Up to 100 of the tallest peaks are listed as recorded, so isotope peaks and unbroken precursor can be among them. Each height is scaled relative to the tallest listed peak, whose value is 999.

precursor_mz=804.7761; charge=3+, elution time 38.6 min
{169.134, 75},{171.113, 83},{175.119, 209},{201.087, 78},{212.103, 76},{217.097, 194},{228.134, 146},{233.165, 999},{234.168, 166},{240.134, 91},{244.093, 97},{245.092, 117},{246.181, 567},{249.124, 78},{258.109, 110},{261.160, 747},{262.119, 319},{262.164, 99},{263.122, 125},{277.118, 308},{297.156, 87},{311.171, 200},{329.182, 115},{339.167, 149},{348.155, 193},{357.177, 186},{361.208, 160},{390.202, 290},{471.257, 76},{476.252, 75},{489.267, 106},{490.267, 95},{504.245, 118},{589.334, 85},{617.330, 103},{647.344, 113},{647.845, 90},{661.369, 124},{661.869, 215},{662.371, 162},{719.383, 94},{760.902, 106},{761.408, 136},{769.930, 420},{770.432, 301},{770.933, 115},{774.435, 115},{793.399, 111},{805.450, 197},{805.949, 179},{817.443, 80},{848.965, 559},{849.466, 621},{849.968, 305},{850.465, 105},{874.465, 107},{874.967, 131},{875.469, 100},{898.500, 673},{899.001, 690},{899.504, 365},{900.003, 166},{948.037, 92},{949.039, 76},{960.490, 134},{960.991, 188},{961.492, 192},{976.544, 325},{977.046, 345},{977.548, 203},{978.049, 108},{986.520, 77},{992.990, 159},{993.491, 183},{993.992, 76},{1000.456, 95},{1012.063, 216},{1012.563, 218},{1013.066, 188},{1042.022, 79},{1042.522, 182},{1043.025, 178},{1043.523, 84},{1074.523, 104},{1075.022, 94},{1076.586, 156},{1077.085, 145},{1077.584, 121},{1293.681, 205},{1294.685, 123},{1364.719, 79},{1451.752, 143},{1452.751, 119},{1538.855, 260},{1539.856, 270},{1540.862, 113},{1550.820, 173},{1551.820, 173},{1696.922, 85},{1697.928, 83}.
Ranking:
* IFEAGVVSAPVTVRPDATIQDVK, 0.99
Molecular formula: C108H178N28O34; Monoisotopic mass: 2411.3060 Da; Precursor error: +0.2 ppm; Matched intensity: 65%; Backbone bonds with an ion: 12 of 22; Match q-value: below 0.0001; From protein: Inosine-5'-monophosphate dehydrogenase (guaB, B6EGZ5); Taxon: Aliivibrio salmonicida; Observed mass: 2411.306 Da; Order not fixed by the main ion series: I1-F2, S8-A9, P10-R14, P15-D16, A17-I19, V22-K23
Matched peaks: 201.09 -> EA internal; 228.13 -> AGV internal; 233.17 -> a2; 234.17 -> a2 iso1; 244.09 -> QD internal; 246.18 -> y2; 249.12 -> FE-CO internal; 258.11 -> EAG internal; 261.16 -> b2; 262.16 -> b2 iso1; 277.12 -> FE internal; 348.16 -> FEA internal; 357.18 -> IQD internal; 361.21 -> y3; 390.20 -> b3; 471.26 -> y4-H2O; 489.27 -> y4; 589.33 -> a6; 617.33 -> b6; 769.93 -> y14++; 770.43 -> y14++ iso1; 770.93 -> y14++ iso2; 774.44 -> y7; 848.97 -> y16++; 849.47 -> y16++ iso1; 849.97 -> y16++ iso2; 850.47 -> y16++ iso3; 874.47 -> b9; 875.47 -> b9 iso1; 898.50 -> y17++; 899.00 -> y17++ iso1; 899.50 -> y17++ iso2; 900.00 -> y17++ iso3; 948.04 -> y18++; 976.54 -> y19++; 977.05 -> y19++ iso1; 977.55 -> y19++ iso2; 978.05 -> y19++ iso3; 986.52 -> y9; 1012.06 -> y20++; 1012.56 -> y20++ iso1; 1013.07 -> y20++ iso2; 1076.59 -> y21++; 1077.09 -> y21++ iso1; 1077.58 -> y21++ iso2; 1538.86 -> y14; 1539.86 -> y14 iso1; 1540.86 -> y14 iso2; 1696.92 -> y16; 1697.93 -> y16 iso1

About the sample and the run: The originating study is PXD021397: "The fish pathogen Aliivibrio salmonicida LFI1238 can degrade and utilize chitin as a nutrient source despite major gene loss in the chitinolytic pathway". organism=Aliivibrio salmonicida LFI1238. Conditions of this sample: strain: LFI1238; medium: minimal medium with 1% beta-chitin as sole carbon source; time: mid-exponential phase. The protease here was trypsin. The instrument in this experiment was Q Exactive; ions were fragmented by HCD.